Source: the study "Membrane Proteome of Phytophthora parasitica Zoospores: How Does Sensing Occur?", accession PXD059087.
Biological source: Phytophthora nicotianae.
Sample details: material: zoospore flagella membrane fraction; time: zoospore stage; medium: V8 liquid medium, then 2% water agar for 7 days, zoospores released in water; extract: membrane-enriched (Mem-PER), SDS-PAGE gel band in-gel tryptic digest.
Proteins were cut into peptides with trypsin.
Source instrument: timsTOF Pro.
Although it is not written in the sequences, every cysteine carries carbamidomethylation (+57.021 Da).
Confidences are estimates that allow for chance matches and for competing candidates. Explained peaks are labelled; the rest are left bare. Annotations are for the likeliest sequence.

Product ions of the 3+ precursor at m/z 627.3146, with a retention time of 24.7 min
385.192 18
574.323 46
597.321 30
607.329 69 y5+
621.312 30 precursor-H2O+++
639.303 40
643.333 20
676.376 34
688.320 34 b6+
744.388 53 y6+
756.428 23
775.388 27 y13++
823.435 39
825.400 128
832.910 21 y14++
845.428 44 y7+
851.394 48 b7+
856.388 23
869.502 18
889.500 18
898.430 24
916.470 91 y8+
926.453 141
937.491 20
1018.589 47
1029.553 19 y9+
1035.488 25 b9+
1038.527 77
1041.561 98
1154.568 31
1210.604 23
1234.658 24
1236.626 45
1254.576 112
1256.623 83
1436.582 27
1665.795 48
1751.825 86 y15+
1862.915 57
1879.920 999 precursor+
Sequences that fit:
- KSDLQ[Deamidated]DYIATHYTAPR (confidence 0.95)
Mods: deamidation on Q5 | Elemental formula: C83H126N22O28 | Error: +5.7 ppm | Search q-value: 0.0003 | Observed mass: 1878.922 Da